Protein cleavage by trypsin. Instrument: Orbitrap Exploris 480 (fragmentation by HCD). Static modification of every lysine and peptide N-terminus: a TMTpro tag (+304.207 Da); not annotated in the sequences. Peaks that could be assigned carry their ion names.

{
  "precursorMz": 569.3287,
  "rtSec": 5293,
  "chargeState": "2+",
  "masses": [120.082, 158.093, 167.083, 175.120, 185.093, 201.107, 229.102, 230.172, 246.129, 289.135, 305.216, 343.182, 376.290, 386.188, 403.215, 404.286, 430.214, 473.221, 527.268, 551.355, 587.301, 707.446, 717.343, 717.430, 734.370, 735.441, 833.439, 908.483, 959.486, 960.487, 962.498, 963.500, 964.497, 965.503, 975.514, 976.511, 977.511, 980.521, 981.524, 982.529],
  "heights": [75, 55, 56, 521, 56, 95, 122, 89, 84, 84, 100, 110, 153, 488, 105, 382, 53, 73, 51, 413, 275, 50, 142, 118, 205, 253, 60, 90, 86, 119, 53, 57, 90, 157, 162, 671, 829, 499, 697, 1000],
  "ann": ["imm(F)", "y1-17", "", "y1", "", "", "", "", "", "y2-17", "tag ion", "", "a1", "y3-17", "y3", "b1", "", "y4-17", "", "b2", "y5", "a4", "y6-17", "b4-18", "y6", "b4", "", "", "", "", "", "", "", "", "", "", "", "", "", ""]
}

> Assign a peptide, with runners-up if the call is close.
VFPSPMR
Reliability: high, 90%

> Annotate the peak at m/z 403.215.
The peak at m/z 403.215 is the ion y3, which here means the last 3 residues (PMR), charge 1+.